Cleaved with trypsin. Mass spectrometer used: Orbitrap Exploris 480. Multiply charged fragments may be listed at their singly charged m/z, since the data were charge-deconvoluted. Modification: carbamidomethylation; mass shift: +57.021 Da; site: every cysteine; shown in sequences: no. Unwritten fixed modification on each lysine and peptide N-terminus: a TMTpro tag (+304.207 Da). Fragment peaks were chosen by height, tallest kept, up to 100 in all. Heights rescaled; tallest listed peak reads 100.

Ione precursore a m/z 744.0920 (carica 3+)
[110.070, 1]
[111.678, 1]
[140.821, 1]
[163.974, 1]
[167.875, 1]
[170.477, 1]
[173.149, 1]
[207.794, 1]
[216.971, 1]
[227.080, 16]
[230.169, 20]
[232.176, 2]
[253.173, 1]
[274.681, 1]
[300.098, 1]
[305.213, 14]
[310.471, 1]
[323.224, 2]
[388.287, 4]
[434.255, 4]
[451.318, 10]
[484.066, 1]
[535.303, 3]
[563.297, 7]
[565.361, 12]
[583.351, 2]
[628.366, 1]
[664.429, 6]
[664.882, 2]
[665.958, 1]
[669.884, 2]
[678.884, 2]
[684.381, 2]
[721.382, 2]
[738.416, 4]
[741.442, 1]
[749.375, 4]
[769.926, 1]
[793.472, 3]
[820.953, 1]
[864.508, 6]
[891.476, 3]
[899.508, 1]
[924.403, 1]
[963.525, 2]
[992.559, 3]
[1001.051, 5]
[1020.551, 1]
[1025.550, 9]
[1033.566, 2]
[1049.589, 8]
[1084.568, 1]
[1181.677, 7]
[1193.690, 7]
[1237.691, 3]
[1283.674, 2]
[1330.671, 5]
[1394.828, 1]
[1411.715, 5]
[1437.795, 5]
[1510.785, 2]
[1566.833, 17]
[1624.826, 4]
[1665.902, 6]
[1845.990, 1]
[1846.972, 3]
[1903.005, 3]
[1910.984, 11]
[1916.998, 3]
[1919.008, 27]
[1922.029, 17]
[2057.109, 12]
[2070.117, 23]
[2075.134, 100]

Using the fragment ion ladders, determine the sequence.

The precursor appears at m/z 744.0920 with charge 3+; its neutral mass is 2229.254 Da.

y series (read from the C-terminus; start 19.018, water plus a proton):
y1 451.318: +432.300 = K(+304.21)
y2 565.361: +114.043 = N
y3 664.429: +99.068 = V
y4 793.472: +129.043 = E
y5 864.508: +71.036 = A
y6 992.559: +128.051 = Q
y7 1049.589: +57.030 = G
Mass difference, last y ion to MH+: 1180.67 = a gap that this step does not resolve

b ladder as read from the N-terminus, with a proton (1.007) as the base:
b1 434.255: +433.248 = E with the terminal +304.21
b2 563.297: +129.042 = E
b3 749.375: +186.078 = W
b4 1181.677: +432.302 = K(+304.21)
b? 1437.795: +256.118 = a gap consistent with Q + Q
b? 1566.833: +129.038 = E
b? 1665.902: +99.069 = V
Last b ion to whole peptide (MH+, less water): 546.35 = a gap that could be K(+304.21) + N

EEWKGQAEVNK, calculated mass 2229.258 Da, is the peptide that was matched.

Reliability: 0.99
Explained peaks: 451.318 = y1; 565.361 = y2; 664.429 = y3; 793.472 = y4; 864.508 = y5; 992.559 = y6; 1049.589 = y7; 741.442 = y8^2; 434.255 = b1; 563.297 = b2; 749.375 = b3; 1181.677 = b4; 1437.795 = b7; 1566.833 = b8; 1665.902 = b9; 535.303 = a2; 721.382 = a3; 738.416 = precursor-17^3; 305.213 = intact tag